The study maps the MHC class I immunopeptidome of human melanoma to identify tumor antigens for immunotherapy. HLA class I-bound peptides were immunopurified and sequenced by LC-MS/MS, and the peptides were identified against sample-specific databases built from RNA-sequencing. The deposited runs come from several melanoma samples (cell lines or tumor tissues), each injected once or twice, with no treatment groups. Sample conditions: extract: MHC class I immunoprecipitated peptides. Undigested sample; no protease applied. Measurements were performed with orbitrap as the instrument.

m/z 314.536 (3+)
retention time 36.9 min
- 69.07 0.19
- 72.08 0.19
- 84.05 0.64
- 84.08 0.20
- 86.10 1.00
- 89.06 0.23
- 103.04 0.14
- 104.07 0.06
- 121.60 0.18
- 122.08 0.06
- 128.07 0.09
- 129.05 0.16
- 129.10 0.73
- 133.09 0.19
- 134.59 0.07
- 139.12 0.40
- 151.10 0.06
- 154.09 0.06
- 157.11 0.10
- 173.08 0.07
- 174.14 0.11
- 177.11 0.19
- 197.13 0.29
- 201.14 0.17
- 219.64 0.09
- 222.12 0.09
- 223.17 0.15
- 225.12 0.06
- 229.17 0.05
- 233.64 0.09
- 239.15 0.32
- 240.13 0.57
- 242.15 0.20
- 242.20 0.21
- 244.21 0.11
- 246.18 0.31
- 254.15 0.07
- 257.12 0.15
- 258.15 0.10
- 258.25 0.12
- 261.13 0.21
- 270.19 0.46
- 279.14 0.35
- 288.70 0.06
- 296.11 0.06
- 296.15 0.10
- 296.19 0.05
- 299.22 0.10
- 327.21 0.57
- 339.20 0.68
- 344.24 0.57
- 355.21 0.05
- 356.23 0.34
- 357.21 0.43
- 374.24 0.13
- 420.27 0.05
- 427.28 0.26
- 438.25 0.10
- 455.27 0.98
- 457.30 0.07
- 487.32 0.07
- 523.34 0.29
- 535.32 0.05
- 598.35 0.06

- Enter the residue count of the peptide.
  Residue count: 8.

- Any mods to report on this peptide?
  No, there is none to report.

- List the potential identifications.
  RLGQIQKV [0.99]

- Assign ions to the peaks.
  246.18	y2 +KV
374.24	y3 +Q
487.32	y4 +I
270.19	b2 +RL
327.21	b3 +G
455.27	b4 +Q
356.23	y3-H2O
357.21	y3-NH3
598.35	y5-NH3
438.25	b4-NH3
242.20	a2
299.22	a3
427.28	a4
72.08	V immonium
84.05	Q-NH3 immonium
84.08	K-NH3 immonium
86.10	L/I immonium